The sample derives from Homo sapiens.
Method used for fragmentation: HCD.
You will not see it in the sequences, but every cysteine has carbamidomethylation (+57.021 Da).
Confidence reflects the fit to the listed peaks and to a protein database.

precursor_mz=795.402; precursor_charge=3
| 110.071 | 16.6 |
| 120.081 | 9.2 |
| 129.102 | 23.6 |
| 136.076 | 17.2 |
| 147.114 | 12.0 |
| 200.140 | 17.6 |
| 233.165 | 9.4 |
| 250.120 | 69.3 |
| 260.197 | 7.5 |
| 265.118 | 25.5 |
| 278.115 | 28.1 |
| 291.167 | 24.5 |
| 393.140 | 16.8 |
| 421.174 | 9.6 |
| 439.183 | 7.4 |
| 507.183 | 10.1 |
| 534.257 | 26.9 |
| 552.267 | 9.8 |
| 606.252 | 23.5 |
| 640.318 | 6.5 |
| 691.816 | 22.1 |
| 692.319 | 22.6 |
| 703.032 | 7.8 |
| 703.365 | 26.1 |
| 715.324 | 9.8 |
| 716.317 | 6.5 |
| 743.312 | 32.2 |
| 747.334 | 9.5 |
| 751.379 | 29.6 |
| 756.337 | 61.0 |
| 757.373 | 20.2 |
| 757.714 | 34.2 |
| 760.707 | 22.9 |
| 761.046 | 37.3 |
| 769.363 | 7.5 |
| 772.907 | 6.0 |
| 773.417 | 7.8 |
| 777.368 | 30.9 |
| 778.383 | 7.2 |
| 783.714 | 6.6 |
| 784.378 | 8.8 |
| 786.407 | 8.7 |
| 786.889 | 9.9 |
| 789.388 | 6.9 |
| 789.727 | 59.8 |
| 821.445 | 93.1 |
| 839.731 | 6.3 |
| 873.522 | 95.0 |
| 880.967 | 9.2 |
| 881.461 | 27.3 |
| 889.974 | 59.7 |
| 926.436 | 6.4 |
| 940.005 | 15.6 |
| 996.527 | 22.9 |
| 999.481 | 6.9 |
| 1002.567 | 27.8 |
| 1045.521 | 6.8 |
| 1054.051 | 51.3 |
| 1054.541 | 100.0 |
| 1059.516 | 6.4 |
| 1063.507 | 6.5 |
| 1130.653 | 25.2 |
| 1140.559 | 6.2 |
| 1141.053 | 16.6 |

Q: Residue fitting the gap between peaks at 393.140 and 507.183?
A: The interval measures 114.043 and matches asparagine (N), residue mass 114.043.

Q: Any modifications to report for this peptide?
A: The answer is no.

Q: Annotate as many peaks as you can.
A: 873.52 is y7, 821.45 is y13++, 250.12 is a2, 756.34 is b12++, 789.73 is p-NH3+++, 889.97 is y14++, 1054.05 is y17++, 743.31 is b6, 278.12 is b2, 1002.57 is y8, 881.46 is y14-NH3++, 1130.65 is y9, 129.10 is y1-H2O, 606.25 is b5, 996.53 is y16++, 692.32 is b11++ isotope, 691.82 is b11++, 136.08 is immonium Y, 393.14 is b3, 110.07 is immonium H, 147.11 is y1, 507.18 is b4, 747.33 is b12-H2O++, 120.08 is immonium F, 880.97 is y14-H2O++, 703.03 is y17+++, 260.20 is y2, 769.36 is internal PNYHKE, 789.39 is p-H2O+++, 1045.52 is y17-NH3++, 640.32 is internal PNYHK, 926.44 is b15-NH3++, 772.91 is y12++

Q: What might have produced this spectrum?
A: NYDNVHPNYHKEPFLQQLK, probability 0.99